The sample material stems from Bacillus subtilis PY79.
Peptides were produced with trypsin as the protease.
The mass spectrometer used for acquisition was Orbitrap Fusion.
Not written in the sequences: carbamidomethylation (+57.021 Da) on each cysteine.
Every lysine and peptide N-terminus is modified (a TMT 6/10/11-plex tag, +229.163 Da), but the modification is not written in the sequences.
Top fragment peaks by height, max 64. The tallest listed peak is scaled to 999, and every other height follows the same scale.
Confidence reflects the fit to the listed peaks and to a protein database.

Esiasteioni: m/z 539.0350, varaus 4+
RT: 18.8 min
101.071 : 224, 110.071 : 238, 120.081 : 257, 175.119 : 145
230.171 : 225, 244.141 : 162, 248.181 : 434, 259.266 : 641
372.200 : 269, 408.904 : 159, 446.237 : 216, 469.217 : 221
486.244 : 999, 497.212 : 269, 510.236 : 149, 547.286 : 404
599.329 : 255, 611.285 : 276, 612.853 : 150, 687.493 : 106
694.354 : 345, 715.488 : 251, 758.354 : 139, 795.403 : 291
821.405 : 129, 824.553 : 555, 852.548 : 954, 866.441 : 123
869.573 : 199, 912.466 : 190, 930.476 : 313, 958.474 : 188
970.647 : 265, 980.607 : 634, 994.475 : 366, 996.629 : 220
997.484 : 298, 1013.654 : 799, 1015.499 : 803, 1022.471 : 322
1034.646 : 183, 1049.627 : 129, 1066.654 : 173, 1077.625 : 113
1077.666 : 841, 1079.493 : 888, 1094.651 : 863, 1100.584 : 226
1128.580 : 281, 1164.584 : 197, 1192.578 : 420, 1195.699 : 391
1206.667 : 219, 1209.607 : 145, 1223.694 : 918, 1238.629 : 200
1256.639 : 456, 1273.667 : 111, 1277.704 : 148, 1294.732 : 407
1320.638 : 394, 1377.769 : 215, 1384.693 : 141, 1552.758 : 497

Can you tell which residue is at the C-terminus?
Arginine, symbol R.

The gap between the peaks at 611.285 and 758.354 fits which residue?
A gap of 147.069 fits phenylalanine (F), residue mass 147.068.

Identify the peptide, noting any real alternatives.
QKHQNEATFTSM[Oxidation]TR (confidence 99%)

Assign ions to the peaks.
852.548 = b3, 1223.694 = b6, 1094.651 = b5, 980.607 = b4, 824.553 = a3, 1294.732 = b7, 547.286 = y5-64, 1195.699 = a6, 694.354 = y6-64, 930.476 = b12-18^2, 795.403 = y7-64, 611.285 = y5, 120.081 = imm F, 715.488 = b2, 110.071 = imm H, 230.171 = cleaved tag, 101.071 = imm Q, 1206.667 = b6-17, 446.237 = y4-64, 1377.769 = b8-18, 1066.654 = a5, 510.236 = y4, 1277.704 = b7-17, 175.119 = y1, 758.354 = y6, 866.441 = y8-64, 1077.625 = b5-17, 687.493 = a2